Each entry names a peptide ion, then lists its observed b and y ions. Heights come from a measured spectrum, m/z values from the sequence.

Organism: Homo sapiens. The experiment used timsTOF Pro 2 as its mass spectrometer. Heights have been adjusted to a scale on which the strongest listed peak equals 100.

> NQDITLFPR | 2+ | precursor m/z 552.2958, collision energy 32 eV
272.172 34 y(2)
358.136 32 b(3)
419.240 21 y(3)
532.324 28 y(4)
633.372 100 y(5)
746.456 22 y(6)
861.483 37 y(7)

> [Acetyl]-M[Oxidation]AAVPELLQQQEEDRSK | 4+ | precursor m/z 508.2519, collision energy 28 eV
446.212 100 y(7)++
505.273 60 y(4)
891.417 47 y(7)
1019.475 45 y(8)

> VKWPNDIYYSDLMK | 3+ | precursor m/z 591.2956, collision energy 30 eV
414.250 100 b(3)
506.264 40 y(4)
593.296 48 y(5)
740.373 52 b(6)
756.360 74 y(6)
853.457 34 b(7)
919.423 74 y(7)

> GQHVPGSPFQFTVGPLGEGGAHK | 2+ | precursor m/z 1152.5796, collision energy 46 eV
422.215 100 b(4)
598.294 82 y(6)
663.321 52 b(7)
907.442 100 b(9)
922.474 9 y(10)

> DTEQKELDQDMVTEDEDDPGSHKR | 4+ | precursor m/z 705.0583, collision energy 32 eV
341.193 56 y(6)++
346.124 32 b(3)
398.707 35 y(7)++
480.219 39 b(8)++
527.305 27 y(4)
544.249 33 b(9)++
578.255 28 y(10)++
584.326 16 y(5)
601.762 50 b(10)++
602.278 35 b(5)
642.776 33 y(11)++
667.282 28 b(11)++
681.379 84 y(6)
693.300 100 y(12)++
716.817 21 b(12)++
731.321 37 b(6)
742.834 35 y(13)++
767.341 34 b(13)++
796.406 24 y(7)
808.354 35 y(14)++
844.405 43 b(7)
865.868 35 y(15)++
911.433 26 y(8)
959.432 24 b(8)
1087.490 20 b(9)
1155.503 6 y(10)
1202.517 27 b(10)

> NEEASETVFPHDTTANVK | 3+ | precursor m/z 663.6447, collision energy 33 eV
244.093 58 b(2)
360.224 23 y(3)
373.135 48 b(3)
443.225 52 y(8)++
444.173 42 b(4)
491.751 100 y(9)++
531.205 60 b(5)
565.285 68 y(10)++
614.820 53 y(11)++
633.357 28 y(6)
660.247 51 b(6)
665.344 64 y(12)++
729.865 47 y(13)++
748.384 44 y(7)
773.381 83 y(14)++
808.899 51 y(15)++
873.421 71 y(16)++
885.442 24 y(8)
937.942 24 y(17)++
982.495 37 y(9)
1129.564 32 y(10)
1228.632 42 y(11)

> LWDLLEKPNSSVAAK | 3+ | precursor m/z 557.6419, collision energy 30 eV
289.187 26 y(3)
415.198 47 b(3)
555.303 3 b(9)++
562.320 27 y(6)
572.322 43 y(11)++
686.378 100 y(13)++
773.415 39 y(8)

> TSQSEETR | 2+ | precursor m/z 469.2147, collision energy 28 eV
404.178 66 b(4)
533.220 98 b(5)
534.252 53 y(4)
621.284 100 y(5)
749.342 94 y(6)
836.374 24 y(7)

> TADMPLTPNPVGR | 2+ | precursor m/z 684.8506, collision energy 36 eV
288.119 72 b(3)
419.159 100 b(4)
516.212 36 b(5)
542.305 67 y(5)
639.357 45 y(6)
740.405 53 y(7)
853.489 59 y(8)
950.542 96 y(9)

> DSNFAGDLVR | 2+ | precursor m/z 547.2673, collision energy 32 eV
317.109 22 b(3)
387.271 14 y(3)
464.178 17 b(4)
502.298 9 y(4)
535.215 8 b(5)
559.320 44 y(5)
630.357 100 y(6)
777.425 57 y(7)
820.347 5 b(8)
891.468 10 y(8)
978.500 7 y(9)

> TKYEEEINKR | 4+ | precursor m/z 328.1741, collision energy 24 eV
303.214 71 y(2)
330.195 61 y(5)++
393.213 56 b(3)
417.257 20 y(3)
530.341 100 y(4)
659.383 53 y(5)
780.341 52 b(6)

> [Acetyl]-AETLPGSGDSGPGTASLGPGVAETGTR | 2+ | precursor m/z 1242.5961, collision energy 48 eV
333.188 61 y(3)
344.145 99 b(3)
434.236 46 y(4)
457.229 61 b(4)
563.278 37 y(5)
634.315 87 y(6)
887.458 100 y(9)
944.480 82 y(10)
1014.437 49 b(11)
1057.564 72 y(11)
1144.596 86 y(12)
1316.680 36 y(14)
1340.596 41 b(15)
1470.755 55 y(16)
1527.776 36 y(17)

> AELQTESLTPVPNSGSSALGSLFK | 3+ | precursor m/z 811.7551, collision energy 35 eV
294.181 56 y(2)
314.171 51 b(3)
442.230 41 b(4)
455.256 35 y(9)++
494.297 22 y(4)
527.282 45 y(11)++
543.277 51 b(5)
551.319 26 y(5)
632.830 100 y(13)++
664.403 29 y(6)
672.320 33 b(6)
682.364 6 y(14)++
730.891 38 y(15)++
735.440 31 y(7)
759.352 41 b(7)
781.415 40 y(16)++
822.472 12 y(8)
872.436 20 b(8)
881.473 36 y(18)++
909.504 7 y(9)
966.525 26 y(10)
973.484 51 b(9)
1053.557 32 y(11)
1060.547 36 y(21)++
1117.089 41 y(22)++
1167.600 18 y(12)
1169.605 28 b(11)
1264.653 26 y(13)
1266.658 9 b(12)